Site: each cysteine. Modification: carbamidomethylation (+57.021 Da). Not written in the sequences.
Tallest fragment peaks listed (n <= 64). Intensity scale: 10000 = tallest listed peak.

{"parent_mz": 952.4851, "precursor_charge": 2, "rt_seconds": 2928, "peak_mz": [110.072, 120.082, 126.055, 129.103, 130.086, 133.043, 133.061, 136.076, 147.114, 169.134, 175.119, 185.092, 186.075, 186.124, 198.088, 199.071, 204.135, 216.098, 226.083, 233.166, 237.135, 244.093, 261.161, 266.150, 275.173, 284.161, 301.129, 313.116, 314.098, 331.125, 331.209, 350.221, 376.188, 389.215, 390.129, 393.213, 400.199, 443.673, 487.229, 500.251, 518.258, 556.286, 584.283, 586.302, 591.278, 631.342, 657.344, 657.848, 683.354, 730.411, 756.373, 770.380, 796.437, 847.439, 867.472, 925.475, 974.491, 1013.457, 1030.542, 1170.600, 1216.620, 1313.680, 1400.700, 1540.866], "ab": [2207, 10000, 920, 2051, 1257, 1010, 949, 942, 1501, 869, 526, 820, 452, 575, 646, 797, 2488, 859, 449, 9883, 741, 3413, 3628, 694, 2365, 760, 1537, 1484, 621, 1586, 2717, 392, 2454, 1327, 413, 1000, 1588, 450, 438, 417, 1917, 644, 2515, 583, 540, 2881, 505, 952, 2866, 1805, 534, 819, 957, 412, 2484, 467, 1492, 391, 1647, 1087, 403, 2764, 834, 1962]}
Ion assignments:
- 147.114: y1
- 204.135: y2
- 275.173: y3
- 389.215: y4
- 518.258: y5
- 631.342: y6
- 730.411: y7
- 867.472: y8
- 1030.542: y9
- 1216.620: y11
- 1313.680: y12
- 657.344: y12²⁺
- 261.161: b2
- 376.188: b3
- 591.278: b5
- 129.103: y1-H2O
- 130.086: y1-NH3
- 186.124: y2-H2O
- 500.251: y5-H2O
- 756.373: y14-NH3²⁺
- 233.166: a2
- 185.092: internal SP
- 198.088: internal QS-H2O
- 216.098: internal QS
- 237.135: internal HV
- 244.093: internal DQ
- 266.150: internal PSV-H2O
- 284.161: internal PSV
- 301.129: internal YH
- 313.116: internal DQS-H2O
- 331.125: internal DQS
- 350.221: internal HVI
- 400.199: internal VYH
- 487.229: internal SVYH
- 584.283: internal PSVYH
- 683.354: internal PSVYHV
- 110.072: immonium H
- 120.082: immonium F
- 136.076: immonium Y
Candidate: FIDQSPSVYHVIENAGK [99%]
Modified residues: none
Formula: C86H130N22O27
Precursor error: +4.2 ppm
Share of listed intensity explained: 78%
Bond coverage: 13 of 16
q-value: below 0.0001

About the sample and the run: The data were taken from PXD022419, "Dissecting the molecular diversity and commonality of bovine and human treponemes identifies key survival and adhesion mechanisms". Proteins were proteolysed with trypsin. Analysis was carried out on Q Exactive.